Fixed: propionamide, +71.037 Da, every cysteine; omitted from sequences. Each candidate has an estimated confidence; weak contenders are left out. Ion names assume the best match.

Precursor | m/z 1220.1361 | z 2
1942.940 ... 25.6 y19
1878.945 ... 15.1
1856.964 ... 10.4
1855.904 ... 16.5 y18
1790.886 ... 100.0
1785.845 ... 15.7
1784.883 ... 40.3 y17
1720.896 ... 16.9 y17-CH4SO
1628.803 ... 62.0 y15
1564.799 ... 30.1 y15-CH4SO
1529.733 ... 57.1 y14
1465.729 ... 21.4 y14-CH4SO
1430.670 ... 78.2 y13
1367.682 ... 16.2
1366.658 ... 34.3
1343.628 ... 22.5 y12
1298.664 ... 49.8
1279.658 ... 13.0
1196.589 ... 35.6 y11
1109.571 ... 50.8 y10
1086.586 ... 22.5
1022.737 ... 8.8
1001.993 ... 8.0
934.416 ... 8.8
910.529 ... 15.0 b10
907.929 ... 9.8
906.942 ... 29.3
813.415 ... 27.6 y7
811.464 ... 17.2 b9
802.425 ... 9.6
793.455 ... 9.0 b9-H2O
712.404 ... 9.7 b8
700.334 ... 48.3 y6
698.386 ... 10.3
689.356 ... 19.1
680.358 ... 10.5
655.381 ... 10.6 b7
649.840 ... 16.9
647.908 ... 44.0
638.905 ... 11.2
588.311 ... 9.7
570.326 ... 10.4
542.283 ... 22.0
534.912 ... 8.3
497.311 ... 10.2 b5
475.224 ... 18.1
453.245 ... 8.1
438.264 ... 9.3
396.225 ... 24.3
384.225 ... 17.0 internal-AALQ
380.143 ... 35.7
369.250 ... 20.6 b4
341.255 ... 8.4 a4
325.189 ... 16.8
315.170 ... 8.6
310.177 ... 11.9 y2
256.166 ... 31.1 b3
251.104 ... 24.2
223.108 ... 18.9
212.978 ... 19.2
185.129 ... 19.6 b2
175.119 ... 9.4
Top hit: IAALQSAGVVVSM[Oxidation]SPAQLGTTMYK - 99%
PTMs: oxidation on M13; Elemental formula: C106H179N27O34S2; Monoisotopic mass: 2438.2549 Da; Matched intensity: 50%; Bonds covered: 16 of 23; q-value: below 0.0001; Organism: Bos taurus; Precursor neutral mass: 2438.258 Da; Stretches of unproven order: I1-A2, P15-Q17, G19-M22, Y23-K24

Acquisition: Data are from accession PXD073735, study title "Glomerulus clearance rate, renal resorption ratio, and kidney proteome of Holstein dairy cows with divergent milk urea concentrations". Organism(s): Bos taurus. Experimental condition: strain: German Holstein; material: kidney cortex and medulla; medium: total mixed ration, 15% crude protein. Protein cleavage by trypsin. The data come from Q Exactive HF.